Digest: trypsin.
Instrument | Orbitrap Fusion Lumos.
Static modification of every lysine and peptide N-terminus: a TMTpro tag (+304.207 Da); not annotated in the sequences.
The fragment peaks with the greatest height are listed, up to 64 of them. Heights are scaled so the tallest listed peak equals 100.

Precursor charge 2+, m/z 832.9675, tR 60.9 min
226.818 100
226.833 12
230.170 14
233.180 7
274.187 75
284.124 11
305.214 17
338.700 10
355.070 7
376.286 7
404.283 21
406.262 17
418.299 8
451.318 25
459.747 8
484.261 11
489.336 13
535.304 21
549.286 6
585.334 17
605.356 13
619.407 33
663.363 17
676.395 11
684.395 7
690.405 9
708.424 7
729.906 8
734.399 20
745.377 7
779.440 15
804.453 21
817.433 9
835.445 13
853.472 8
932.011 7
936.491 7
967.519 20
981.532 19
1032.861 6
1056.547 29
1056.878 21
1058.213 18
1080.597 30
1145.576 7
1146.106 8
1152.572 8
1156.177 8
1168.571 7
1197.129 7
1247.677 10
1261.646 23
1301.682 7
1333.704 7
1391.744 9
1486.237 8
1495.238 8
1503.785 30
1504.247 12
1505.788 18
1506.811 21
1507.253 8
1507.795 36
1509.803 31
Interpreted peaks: 274.187 y2, 585.334 y5, 684.395 y6, 1261.646 y12, 404.283 b1, 690.405 b5, 853.472 b6, 981.532 b7, 1080.597 b8, 1391.744 b11, 376.286 a1, 305.214 whole tag
Suggested sequence: VGGATYQVPVDVR [confident]
Chemical formula: C68[13C]7H122N18[15N]2O22; Monoisotopic mass: 1663.9218 Da; Mass error: -0.8 ppm; Share of listed intensity explained: 23%; Protein: Small ribosomal subunit protein uS7 (rpsG, Q6MJ12); Residues whose order the peaks leave open: G2-T5, P9-D11, V12-R13